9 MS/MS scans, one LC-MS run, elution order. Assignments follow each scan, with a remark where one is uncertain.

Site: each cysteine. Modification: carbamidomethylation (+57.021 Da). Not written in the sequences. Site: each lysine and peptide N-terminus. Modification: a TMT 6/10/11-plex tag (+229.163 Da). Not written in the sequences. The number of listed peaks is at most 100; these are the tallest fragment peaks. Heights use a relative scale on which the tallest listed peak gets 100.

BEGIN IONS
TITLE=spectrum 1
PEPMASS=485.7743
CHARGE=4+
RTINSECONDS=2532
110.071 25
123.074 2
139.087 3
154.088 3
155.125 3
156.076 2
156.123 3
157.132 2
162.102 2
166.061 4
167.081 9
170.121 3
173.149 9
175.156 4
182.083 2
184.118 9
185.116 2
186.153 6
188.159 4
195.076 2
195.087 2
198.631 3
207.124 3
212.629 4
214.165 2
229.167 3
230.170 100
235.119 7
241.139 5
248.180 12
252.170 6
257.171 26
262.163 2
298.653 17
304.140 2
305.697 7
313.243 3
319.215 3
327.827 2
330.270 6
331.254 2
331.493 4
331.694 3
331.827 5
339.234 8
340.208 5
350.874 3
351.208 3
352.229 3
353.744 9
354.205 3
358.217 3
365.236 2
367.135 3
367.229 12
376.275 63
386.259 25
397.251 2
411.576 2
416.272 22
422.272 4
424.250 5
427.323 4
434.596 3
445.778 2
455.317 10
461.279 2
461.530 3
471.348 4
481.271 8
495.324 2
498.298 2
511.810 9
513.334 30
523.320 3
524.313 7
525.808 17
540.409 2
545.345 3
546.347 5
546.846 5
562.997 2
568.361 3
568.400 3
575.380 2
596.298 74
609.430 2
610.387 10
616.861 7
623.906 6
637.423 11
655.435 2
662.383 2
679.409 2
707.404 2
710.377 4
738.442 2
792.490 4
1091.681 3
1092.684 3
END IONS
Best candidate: HGGDPKLS(+79.97)PHK (prob. 0.99)
Formula: C75[13C]12H142N20[15N]3O24P | Calculated monoisotopic mass: 1939.0649 Da | Matched intensity: 64%
Peaks accounted for:
  230.170 whole tag
  596.298 b4
  376.275 y1
  513.334 y2
  257.171 y2++
  110.071 immonium H
  525.808 b6++
  298.653 b4++
  367.229 b1
  610.387 y3
  455.317 int PK
  184.118 b1++
  481.271 b3
  339.234 a1
  305.697 y3++
  616.861 b8-H3PO4++
  235.119 int PH
  623.906 y7-H3PO4++
  241.139 b3++
  340.208 y4-H3PO4++
  424.250 b2
  792.490 y5-H3PO4
  427.323 int PK-CO
  212.629 b2++
  471.348 int KL
  351.208 b6+++ isotope
  350.874 b6+++
  568.400 int PKL
  207.124 int PH-CO
  461.530 precursor-H3PO4++++ isotope
  461.279 precursor-H3PO4++++
  679.409 y4-H3PO4
  495.324 y2-H2O
  738.442 y10-H3PO4++
  575.380 y6-H3PO4++

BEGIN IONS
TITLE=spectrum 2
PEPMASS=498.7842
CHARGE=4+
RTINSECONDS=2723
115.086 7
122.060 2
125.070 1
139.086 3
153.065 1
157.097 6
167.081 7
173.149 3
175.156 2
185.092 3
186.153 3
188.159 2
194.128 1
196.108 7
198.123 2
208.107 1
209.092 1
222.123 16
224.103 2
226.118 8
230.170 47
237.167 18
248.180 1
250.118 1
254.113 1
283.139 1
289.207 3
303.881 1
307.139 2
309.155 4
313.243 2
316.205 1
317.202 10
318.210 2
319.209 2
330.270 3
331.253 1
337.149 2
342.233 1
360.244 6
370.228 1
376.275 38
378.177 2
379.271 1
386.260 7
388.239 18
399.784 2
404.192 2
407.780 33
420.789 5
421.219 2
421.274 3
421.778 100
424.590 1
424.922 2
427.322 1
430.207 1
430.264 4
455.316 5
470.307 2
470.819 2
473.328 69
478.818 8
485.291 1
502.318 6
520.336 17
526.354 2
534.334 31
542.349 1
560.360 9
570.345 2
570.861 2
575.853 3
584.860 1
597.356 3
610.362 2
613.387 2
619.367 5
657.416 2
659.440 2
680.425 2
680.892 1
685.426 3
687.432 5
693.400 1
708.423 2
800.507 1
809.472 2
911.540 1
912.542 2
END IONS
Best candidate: SAPKPQTS(+79.97)PSPK (prob. 0.70) / SAPKPQT(+79.97)SPSPK (prob. 0.25)
Same sequence; the site is what is uncertain.
Peaks accounted for under the best match:
  421.778 b4++
  473.328 y2
  230.170 whole tag
  376.275 y1
  534.334 b6++
  237.167 y2++
  388.239 b2
  317.202 b1
  560.360 y3
  226.118 int PQ
  167.081 int PS-H2O
  157.097 int PS-CO
  360.244 a2
  619.367 b8-H3PO4++
  455.316 y2-H2O
  185.092 int PS
  289.207 a1
  575.853 b7-H2O++
  657.416 y4
  470.307 b5++
  526.354 int APK
  404.192 y5-NH3++
  198.123 int PQ-CO
  680.425 int PKPQ
  542.349 y3-H2O
  485.291 b3
  370.228 b2-H2O
  584.860 b7++

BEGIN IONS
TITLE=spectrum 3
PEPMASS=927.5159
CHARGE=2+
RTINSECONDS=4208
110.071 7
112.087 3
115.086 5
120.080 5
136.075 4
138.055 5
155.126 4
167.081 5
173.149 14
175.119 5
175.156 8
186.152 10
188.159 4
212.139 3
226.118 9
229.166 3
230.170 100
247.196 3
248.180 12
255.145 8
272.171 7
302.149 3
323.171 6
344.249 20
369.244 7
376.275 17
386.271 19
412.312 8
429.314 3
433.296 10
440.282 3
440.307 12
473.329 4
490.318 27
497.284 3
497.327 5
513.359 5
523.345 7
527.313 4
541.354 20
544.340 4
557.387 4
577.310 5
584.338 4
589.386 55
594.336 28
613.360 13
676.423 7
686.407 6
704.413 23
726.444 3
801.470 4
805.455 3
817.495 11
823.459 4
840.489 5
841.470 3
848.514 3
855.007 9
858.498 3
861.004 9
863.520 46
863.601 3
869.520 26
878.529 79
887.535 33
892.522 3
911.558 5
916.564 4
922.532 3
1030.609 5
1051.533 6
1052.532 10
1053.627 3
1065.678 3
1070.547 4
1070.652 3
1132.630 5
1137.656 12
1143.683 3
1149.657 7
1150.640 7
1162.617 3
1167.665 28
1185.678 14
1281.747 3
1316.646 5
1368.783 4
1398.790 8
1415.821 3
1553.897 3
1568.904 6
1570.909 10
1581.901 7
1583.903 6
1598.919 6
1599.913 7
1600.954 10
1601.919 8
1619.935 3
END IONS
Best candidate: RASS(+79.97)LNVLN(+0.98)VGGK (prob. 0.90)
Formula: C71[13C]8H139N20[15N]2O26P | Calculated monoisotopic mass: 1853.0178 Da | Matched intensity: 42%
Peaks accounted for:
  230.170 whole tag
  878.529 precursor-H3PO4++
  589.386 y4
  1167.665 b9-H3PO4
  490.318 y3
  704.413 y5
  386.271 b1
  376.275 y1
  613.360 b4-H3PO4
  817.495 y6
  433.296 y2
  1030.609 y8
  840.489 b6-H3PO4
  916.564 y7
  527.313 b3-NH3
  584.338 b9-H3PO4++
  544.340 b3
  440.282 b2-NH3
  429.314 a2
  726.444 b5-H3PO4
  112.087 immonium R-NH3
  1143.683 y9

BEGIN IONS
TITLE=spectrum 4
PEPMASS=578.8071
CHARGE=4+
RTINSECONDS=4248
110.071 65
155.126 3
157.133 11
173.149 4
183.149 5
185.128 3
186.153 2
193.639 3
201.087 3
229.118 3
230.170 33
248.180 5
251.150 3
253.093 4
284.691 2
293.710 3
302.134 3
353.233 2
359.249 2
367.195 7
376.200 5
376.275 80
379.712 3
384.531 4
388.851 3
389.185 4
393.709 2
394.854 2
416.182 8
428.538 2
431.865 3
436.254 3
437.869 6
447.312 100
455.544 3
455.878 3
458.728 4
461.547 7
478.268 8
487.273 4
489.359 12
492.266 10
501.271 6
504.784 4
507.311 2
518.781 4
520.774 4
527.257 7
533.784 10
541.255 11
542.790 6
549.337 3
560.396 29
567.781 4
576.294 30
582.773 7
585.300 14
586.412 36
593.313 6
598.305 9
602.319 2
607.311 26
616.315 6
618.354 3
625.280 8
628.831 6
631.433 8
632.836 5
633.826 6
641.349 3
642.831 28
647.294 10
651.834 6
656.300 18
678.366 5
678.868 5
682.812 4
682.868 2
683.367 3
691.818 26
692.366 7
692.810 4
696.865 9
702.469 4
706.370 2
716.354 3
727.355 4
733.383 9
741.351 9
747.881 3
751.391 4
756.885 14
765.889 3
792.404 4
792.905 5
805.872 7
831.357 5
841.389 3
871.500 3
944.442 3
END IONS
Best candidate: YRS(+79.97)DIHTEAVQ(+0.98)AALAK (prob. 0.90)
Formula: C93[13C]8H165N24[15N]2O33P | Calculated monoisotopic mass: 2311.1979 Da | Matched intensity: 65%
Peaks accounted for:
  447.312 y2
  376.275 y1
  110.071 immonium H
  230.170 whole tag
  560.396 y3
  642.831 b9-H3PO4++
  607.311 b8-H3PO4++
  691.818 b9++
  656.300 b8++
  756.885 b11-H3PO4++
  541.255 b6++
  157.133 int AL-CO
  492.266 b6-H3PO4++
  647.294 b8-H2O++
  733.383 b4-H3PO4
  741.351 b10++
  631.433 y4
  416.182 b4++
  367.195 b4-H3PO4++
  461.547 b9+++
  582.773 b7-H2O++
  692.366 b10-H3PO4++
  805.872 b11++
  437.869 b8+++
  542.790 b7-H3PO4++
  792.905 b12-H3PO4++ isotope
  831.357 b4
  702.469 y5
  792.404 b12-H3PO4++
  682.812 b9-H2O++
  618.354 b3-H3PO4
  185.128 int AL
  549.337 b2
  302.134 int TEA
  251.150 int IH
  201.087 int EA
  841.389 b12++
  944.442 b5
  229.118 int DI
  394.854 b7+++
  359.249 y1-NH3

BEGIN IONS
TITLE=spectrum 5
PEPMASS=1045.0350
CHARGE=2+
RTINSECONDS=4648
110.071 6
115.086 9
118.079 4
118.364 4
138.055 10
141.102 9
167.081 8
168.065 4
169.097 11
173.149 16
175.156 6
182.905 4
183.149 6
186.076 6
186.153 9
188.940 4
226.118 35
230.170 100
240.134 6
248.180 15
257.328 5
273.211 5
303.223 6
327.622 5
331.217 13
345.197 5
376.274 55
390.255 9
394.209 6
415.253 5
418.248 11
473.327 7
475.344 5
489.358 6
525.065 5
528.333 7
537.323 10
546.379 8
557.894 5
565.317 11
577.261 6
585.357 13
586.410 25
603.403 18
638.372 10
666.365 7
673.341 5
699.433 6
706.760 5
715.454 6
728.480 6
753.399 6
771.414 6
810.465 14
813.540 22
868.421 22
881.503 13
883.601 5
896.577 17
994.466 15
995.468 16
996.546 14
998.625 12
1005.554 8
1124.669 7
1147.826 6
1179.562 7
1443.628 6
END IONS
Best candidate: TSFTSDGS(+79.97)PSPLGGIK (prob. 0.60) / TSFTSDGSPS(+79.97)PLGGIK (prob. 0.35)
Same sequence; the site is what is uncertain.
Peaks accounted for under the best match:
  230.170 whole tag
  376.274 y1
  868.421 b6
  813.540 y6
  603.403 y4
  995.468 b8-H3PO4 isotope
  994.466 b8-H3PO4
  331.217 b1
  565.317 b3
  418.248 b2
  638.372 a4
  537.323 a3
  390.255 a2
  546.379 y3
  666.365 b4
  489.358 y2
  303.223 a1
  753.399 b5

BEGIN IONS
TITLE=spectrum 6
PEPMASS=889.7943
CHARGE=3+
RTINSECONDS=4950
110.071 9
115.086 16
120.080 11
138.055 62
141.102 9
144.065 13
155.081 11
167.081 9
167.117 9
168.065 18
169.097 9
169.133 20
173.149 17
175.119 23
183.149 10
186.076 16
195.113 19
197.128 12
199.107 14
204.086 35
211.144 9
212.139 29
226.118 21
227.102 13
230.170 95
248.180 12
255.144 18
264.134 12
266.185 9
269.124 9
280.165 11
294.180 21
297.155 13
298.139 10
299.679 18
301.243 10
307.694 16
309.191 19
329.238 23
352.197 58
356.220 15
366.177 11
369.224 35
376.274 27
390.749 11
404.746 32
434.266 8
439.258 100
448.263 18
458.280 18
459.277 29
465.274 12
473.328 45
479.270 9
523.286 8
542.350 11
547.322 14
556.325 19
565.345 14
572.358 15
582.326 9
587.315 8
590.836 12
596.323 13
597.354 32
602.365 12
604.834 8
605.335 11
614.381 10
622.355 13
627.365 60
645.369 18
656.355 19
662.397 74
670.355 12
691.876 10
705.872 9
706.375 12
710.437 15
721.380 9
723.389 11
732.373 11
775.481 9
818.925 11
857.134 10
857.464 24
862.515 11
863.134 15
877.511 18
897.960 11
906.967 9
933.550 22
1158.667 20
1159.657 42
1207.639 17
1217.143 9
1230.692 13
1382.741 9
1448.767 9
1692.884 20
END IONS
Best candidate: VERPPSPFS(+79.97)MAPQ(+0.98)ASLPPVPPR (prob. 0.70) / VERPPS(+79.97)PFSMAPQASLPPVPPR picked at isotope +1 (prob. 0.15)
Peaks accounted for under the best match:
  439.258 b6-H2O++
  230.170 whole tag
  662.397 y6
  352.197 y3-NH3
  369.224 y3
  597.354 b3-NH3
  404.746 b5++
  857.464 precursor-H3PO4+++ isotope
  329.238 b1
  175.119 y1
  933.550 y9
  294.180 int PPV
  255.144 y2-NH3
  458.280 b2
  877.511 b6-H2O
  645.369 y6-NH3
  448.263 b6++
  307.694 b3++
  356.220 b4++
  565.345 y5
  1230.692 y12
  706.375 b11-H3PO4++ isotope
  670.355 b10-H3PO4++
  897.960 b15-H3PO4++
  605.335 b9-H3PO4++ isotope
  862.515 y8
  818.925 b13-H3PO4++
  120.080 immonium F
  301.243 a1
  857.134 precursor-H3PO4+++
  614.381 b3
  298.139 int APQ(+0.98)
  705.872 b11-H3PO4++
  775.481 y7
  604.834 b9-H3PO4++
  523.286 y10-NH3++

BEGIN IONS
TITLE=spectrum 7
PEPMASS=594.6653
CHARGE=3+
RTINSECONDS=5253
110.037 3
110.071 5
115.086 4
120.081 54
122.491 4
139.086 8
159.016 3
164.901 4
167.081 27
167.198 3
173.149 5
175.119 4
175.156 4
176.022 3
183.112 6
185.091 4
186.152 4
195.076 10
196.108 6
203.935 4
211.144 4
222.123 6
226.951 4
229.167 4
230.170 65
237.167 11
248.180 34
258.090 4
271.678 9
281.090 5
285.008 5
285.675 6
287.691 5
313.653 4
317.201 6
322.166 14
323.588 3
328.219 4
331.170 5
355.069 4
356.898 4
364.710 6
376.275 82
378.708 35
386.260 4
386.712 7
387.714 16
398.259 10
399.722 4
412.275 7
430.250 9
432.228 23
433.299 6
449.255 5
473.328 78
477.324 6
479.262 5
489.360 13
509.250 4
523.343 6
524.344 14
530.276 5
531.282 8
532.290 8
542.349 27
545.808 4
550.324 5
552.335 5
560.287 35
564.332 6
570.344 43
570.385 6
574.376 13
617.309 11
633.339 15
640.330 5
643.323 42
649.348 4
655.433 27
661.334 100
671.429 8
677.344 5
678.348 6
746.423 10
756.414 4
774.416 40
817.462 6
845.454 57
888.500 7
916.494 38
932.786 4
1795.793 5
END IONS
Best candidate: SDQTLAALLS(+79.97)PK (prob. 0.99)
Formula: C70[13C]8H135N16[15N]2O26P | Calculated monoisotopic mass: 1780.9742 Da | Matched intensity: 55%
Peaks accounted for:
  661.334 b4
  376.275 y1
  473.328 y2
  230.170 whole tag
  845.454 b6
  643.323 b4-H2O
  774.416 b5
  916.494 b7
  560.287 b3
  655.433 y4-H3PO4
  542.349 y3-H3PO4
  432.228 b2
  633.339 a4
  237.167 y2++
  746.423 a5
  271.678 y3-H3PO4++
  532.290 a3
  888.500 a7
  817.462 a6
  317.201 b1
  281.090 int LS(+79.97)
  640.330 y3
  756.414 b5-H2O
  328.219 y4-H3PO4++

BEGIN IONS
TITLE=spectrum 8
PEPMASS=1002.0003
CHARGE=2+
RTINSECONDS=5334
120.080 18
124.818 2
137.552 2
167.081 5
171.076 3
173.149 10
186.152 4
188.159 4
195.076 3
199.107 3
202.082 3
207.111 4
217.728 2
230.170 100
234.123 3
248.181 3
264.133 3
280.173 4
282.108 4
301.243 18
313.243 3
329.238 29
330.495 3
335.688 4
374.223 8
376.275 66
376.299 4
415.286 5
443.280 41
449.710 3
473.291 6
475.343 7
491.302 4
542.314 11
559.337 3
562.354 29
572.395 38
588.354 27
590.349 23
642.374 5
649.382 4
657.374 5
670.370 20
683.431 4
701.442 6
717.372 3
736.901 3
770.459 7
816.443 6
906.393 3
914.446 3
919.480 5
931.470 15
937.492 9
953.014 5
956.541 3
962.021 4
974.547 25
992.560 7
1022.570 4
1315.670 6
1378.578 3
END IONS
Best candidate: VNFPEN(+0.98)GFLS(+79.97)PDK (prob. 0.90)
Formula: C83[13C]8H138N17[15N]2O29P | Calculated monoisotopic mass: 2001.9855 Da | Matched intensity: 69%
Peaks accounted for:
  230.170 whole tag
  376.275 y1
  443.280 b2
  562.354 a3
  329.238 b1
  588.354 y3
  974.547 y7-H3PO4
  590.349 b3
  670.370 b4-NH3
  120.080 immonium F
  301.243 a1
  931.470 b6
  770.459 y5-H3PO4
  1315.670 y10-H3PO4
  816.443 b5
  473.291 y2-H2O
  953.014 precursor-H3PO4++
  657.374 y4-H3PO4
  415.286 a2
  491.302 y2
  914.446 b6-NH3

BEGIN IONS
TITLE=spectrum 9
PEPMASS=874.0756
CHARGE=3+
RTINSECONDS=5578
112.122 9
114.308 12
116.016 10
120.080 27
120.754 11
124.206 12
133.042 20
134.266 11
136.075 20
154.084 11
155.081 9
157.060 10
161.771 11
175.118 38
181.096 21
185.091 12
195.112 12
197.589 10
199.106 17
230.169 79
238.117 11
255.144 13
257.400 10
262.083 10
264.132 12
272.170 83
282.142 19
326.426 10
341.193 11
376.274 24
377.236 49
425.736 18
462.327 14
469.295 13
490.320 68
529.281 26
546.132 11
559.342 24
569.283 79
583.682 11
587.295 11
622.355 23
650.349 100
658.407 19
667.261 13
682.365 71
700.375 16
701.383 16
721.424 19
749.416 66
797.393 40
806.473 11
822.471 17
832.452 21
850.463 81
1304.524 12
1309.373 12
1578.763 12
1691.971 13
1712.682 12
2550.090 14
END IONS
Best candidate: FICVTPTTCSNTIDLPMS(+79.97)PR picked at isotope +1 (prob. 0.99)
Formula: C106[13C]4H181N27[15N]O37PS3 | Calculated monoisotopic mass: 2618.2147 Da | Matched intensity: 67%
Peaks accounted for:
  650.349 b3
  272.170 y2
  850.463 b5
  230.169 whole tag
  569.283 y5-H3PO4
  682.365 y6-H3PO4
  490.320 b2
  749.416 b4
  377.236 b1
  797.393 y7-H3PO4
  175.118 y1
  120.080 immonium F
  622.355 a3
  181.096 int TP-H2O
  832.452 b5-H2O
  133.042 immonium C(cam)
  721.424 a4
  199.106 int TP
  822.471 a5
  462.327 a2
  255.144 y2-NH3
  667.261 y5
  341.193 y3-H3PO4
  262.083 int TC

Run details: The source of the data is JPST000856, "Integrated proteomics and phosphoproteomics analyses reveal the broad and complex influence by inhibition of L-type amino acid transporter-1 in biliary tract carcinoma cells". Sample origin: Homo sapiens. Sample conditions: strain: HuCCT1; material: biliary tract cancer cells; extract: IMAC phosphopeptide enrichment. Digest: trypsin. Run on Q Exactive.